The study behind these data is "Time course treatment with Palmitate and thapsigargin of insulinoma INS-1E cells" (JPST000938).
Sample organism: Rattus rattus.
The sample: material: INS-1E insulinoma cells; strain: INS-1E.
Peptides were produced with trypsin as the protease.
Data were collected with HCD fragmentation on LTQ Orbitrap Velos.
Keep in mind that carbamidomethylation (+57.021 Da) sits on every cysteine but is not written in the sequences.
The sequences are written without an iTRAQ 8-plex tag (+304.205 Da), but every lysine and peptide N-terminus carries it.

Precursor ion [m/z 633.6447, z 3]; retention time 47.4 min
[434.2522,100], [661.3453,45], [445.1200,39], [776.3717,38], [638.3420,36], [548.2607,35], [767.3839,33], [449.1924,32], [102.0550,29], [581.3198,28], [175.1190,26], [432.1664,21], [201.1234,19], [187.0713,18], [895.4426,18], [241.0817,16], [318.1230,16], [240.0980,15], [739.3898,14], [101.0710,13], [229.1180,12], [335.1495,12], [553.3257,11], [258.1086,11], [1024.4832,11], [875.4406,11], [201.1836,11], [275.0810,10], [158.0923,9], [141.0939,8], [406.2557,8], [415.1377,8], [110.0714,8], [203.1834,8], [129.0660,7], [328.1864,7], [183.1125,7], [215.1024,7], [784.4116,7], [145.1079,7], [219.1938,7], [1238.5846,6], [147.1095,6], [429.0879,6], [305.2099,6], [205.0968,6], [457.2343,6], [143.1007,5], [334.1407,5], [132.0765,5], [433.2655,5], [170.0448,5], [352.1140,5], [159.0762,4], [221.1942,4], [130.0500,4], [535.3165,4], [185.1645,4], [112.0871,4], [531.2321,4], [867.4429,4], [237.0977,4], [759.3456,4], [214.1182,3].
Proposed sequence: EFGEQEVDLVNCR, probability 99%
Modified residues: only the fixed ones
Molecular formula: C73[13C]7H127N22[15N]O28S
Explained intensity: 79%
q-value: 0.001
Order taken from the database: none
Assigned peaks: [(101.0710, "imm. Q"), (102.0550, "imm. E"), (112.0871, "imm. R-NH3"), (158.0923, "y1-NH3+"), (159.0762, "internal-GE-CO"), (175.1190, "y1+"), (187.0713, "internal-GE"), (201.1234, "internal-EV-CO"), (205.0968, "internal-FG"), (214.1182, "internal-VN"), (215.1024, "internal-VD"), (229.1180, "internal-EV"), (240.0980, "internal-EQ-H2O"), (258.1086, "internal-EQ"), (275.0810, "internal-NC"), (305.2099, "whole tag"), (318.1230, "y2-NH3+"), (328.1864, "internal-VDL"), (334.1407, "internal-FGE"), (335.1495, "y2+"), (406.2557, "a1+"), (432.1664, "y3-NH3+"), (434.2522, "b1+"), (449.1924, "y3+"), (457.2343, "internal-EVDL"), (531.2321, "y4-NH3+"), (548.2607, "y4+"), (553.3257, "a2+"), (581.3198, "b2+"), (638.3420, "b3+"), (661.3453, "y5+"), (739.3898, "a4+"), (759.3456, "y6-NH3+"), (767.3839, "b4+"), (776.3717, "y6+"), (867.4429, "a5+"), (875.4406, "y7+"), (895.4426, "b5+"), (1024.4832, "b6+"), (1238.5846, "b8+")]